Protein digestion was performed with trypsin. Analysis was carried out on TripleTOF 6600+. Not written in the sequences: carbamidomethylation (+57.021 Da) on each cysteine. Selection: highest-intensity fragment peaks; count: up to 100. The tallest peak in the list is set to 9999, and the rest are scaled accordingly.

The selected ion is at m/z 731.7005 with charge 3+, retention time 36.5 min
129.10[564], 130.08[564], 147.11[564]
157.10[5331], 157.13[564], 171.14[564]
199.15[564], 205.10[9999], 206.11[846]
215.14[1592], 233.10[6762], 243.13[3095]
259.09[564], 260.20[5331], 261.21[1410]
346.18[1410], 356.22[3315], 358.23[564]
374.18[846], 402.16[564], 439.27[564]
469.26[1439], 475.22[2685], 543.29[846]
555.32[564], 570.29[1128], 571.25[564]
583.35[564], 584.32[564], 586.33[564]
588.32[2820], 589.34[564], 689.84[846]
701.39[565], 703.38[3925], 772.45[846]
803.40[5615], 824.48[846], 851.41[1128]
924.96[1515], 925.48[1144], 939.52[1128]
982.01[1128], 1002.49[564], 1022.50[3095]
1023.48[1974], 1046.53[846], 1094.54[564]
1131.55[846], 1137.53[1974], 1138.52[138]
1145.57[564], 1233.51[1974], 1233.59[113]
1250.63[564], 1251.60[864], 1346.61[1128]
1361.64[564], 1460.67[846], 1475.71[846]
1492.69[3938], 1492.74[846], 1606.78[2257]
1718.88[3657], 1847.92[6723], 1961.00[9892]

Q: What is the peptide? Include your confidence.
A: TMLELLNQLDGFDDRGDIK
Conf.: 99%

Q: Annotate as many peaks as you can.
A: 129.10 -> y1-H2O, 130.08 -> y1-NH3, 205.10 -> a2, 233.10 -> b2, 260.20 -> y2, 346.18 -> b3, 374.18 -> internal MLE, 475.22 -> b4, 689.84 -> y12^2, 701.39 -> b6, 703.38 -> y6, 803.40 -> y14^2, 925.48 -> b8-H2O, 1022.50 -> y9, 1046.53 -> y18^2, 1137.53 -> y10, 1233.59 -> y11-NH3, 1361.64 -> y12-NH3, 1492.69 -> y13, 1718.88 -> y15, 1847.92 -> y16, 1961.00 -> y17

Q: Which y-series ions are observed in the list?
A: y2, y6, y9, y10, y12, y13, y14, y15, y16, y17 and y18.

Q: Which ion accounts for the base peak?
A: The ion observed at m/z 205.10 is a2. It represents the first 2 residues (TM), charge 1+, minus CO.